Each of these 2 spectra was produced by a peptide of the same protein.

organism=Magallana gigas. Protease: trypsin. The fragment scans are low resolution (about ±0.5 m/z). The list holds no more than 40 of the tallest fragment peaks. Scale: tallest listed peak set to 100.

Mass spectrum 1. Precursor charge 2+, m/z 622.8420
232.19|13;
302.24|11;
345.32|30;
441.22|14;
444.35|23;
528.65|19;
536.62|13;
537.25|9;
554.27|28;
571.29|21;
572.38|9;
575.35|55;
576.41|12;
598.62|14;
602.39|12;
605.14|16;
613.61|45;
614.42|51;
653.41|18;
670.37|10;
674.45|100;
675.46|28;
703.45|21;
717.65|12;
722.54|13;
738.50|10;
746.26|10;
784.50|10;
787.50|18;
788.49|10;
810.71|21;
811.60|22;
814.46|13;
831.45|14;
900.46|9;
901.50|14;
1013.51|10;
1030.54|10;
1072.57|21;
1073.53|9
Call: TAGNNIVMVLGR, 99%
Identified fragments: 232.19 = y2; 345.32 = y3; 441.22 = b5-NH3; 444.35 = y4; 554.27 = b6-NH3; 571.29 = b6; 575.35 = y5; 576.41 = y5+i; 613.61 = precursor-H2O²⁺; 653.41 = b7-NH3; 670.37 = b7; 674.45 = y6; 675.46 = y6+i; 787.50 = y7; 788.49 = y7+i; 900.46 = b9; 901.50 = y8; 1013.51 = b10; 1072.57 = y10; 1073.53 = y10+i

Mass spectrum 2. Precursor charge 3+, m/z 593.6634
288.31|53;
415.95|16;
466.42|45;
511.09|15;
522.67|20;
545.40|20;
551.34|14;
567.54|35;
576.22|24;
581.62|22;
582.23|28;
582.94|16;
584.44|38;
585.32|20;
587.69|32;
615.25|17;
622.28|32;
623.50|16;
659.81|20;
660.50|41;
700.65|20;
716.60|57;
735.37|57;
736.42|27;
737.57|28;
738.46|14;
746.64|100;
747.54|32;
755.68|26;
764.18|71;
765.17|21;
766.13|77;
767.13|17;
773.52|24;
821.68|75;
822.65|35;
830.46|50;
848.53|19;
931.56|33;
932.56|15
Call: HDQAVALLTGIDKEIR, 99%
Identified fragments: 288.31 = y2; 415.95 = y7²⁺ or b8-H2O²⁺; 466.42 = y8²⁺; 522.67 = y9²⁺; 545.40 = y4; 551.34 = b5; 587.69 = precursor-H2O³⁺; 615.25 = y11²⁺; 622.28 = b6; 660.50 = y5; 735.37 = b7; 736.42 = b7+i; 737.57 = b14-H2O²⁺; 746.64 = b14²⁺; 764.18 = y14²⁺; 773.52 = y6; 821.68 = y15²⁺; 830.46 = y7; 848.53 = b8; 931.56 = y8; 932.56 = y8+i

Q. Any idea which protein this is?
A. Protein lap4 (CGI_10025025, K1QIL3).